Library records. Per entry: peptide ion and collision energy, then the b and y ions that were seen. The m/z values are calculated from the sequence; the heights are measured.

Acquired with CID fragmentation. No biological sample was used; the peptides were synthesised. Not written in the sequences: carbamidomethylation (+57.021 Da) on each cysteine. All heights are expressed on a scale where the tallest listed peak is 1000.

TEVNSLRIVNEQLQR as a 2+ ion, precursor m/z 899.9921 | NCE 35
[303.178,20] "y2+"
[416.262,20] "y3+"
[443.741,20] "y7++"
[444.209,20] "b4+"
[457.259,10] "b8++"
[506.793,10] "b9++"
[531.241,30] "b5+"
[544.320,210] "y4+"
[634.875,40] "y10++"
[644.325,20] "b6+"
[673.363,50] "y5+"
[678.391,150] "y11++"
[692.365,10] "b12++"
[735.413,30] "y12++"
[748.907,10] "b13++"
[784.947,1000] "y13++"
[787.406,140] "y6+"
[800.426,90] "b7+"
[812.936,20] "b14++"
[849.468,50] "y14++"
[886.474,130] "y7+"
[913.510,20] "b8+"
[999.558,180] "y8+"
[1012.579,120] "b9+"
[1126.621,60] "b10+"
[1255.664,240] "b11+"
[1383.723,70] "b12+"
[1469.818,10] "y12+"
[1496.807,60] "b13+"
[1624.865,120] "b14+"

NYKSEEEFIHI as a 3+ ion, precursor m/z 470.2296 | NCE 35
[136.074,30] "imm(Y)"
[191.626,10] "y3++"
[265.160,220] "y4++"
[269.161,210] "y2+"
[278.114,160] "b2+"
[311.645,80] "b5++"
[329.682,100] "y5++"
[376.167,170] "b6++"
[382.245,430] "y3+"
[394.203,80] "y6++"
[406.208,20] "b3+"
[440.688,300] "b7++"
[458.724,1000] "y7++"
[493.241,40] "b4+"
[502.240,100] "y8++"
[514.222,100] "b8++"
[529.313,850] "y4+"
[566.288,930] "y9++"
[570.764,40] "b9++"
[622.283,110] "b5+"
[639.293,340] "b10++"
[647.819,250] "y10++"
[658.356,350] "y5+"
[751.326,90] "b6+"
[787.398,50] "y6+"
[880.368,60] "b7+"
[1003.473,10] "y8+"

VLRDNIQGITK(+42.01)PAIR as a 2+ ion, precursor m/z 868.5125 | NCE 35
[288.203,20] "y2+"
[359.240,10] "y3+"
[369.261,150] "b3+"
[420.769,20] "y7++"
[449.279,10] "y8++"
[456.293,460] "y4+"
[484.288,550] "b4+"
[555.817,10] "b10++"
[569.851,50] "y10++"
[598.331,120] "b5+"
[626.398,180] "y5+"
[626.872,100] "y11++"
[640.870,40] "b11++"
[684.386,40] "y12++"
[689.396,10] "b12++"
[711.415,120] "b6+"
[724.915,40] "b13++"
[727.446,440] "y6+"
[762.436,190] "y13++"
[781.457,30] "b14++"
[818.978,90] "y14++"
[839.473,290] "b7+"
[840.530,330] "y7+"
[896.495,100] "b8+"
[897.552,600] "y8+"
[1009.579,310] "b9+"
[1025.610,530] "y9+"
[1110.627,180] "b10+"
[1138.694,240] "y10+"
[1252.737,1000] "y11+"
[1280.732,680] "b11+"
[1367.764,340] "y12+"
[1377.785,10] "b12+"
[1448.822,90] "b13+"
[1561.906,320] "b14+"

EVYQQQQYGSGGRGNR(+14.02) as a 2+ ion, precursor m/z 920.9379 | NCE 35
[360.199,50] "y3+"
[392.182,30] "b3+"
[469.234,10] "y9++"
[520.240,30] "b4+"
[533.263,20] "y10++"
[573.322,20] "y5+"
[597.292,30] "y11++"
[630.343,140] "y6+"
[648.299,60] "b5+"
[661.321,50] "y12++"
[717.375,120] "y7+"
[725.351,60] "y13++"
[741.342,30] "b13++"
[769.853,40] "b14++"
[774.397,100] "y8+"
[776.357,60] "b6+"
[806.882,180] "y14++"
[856.417,1000] "y15++"
[904.416,70] "b7+"
[937.460,20] "y9+"
[1065.518,40] "y10+"
[1067.479,60] "b8+"
[1124.501,20] "b9+"
[1193.577,50] "y11+"
[1211.533,20] "b10+"
[1268.554,20] "b11+"
[1321.636,20] "y12+"
[1481.677,70] "b13+"
[1538.698,20] "b14+"
[1652.741,160] "b15+"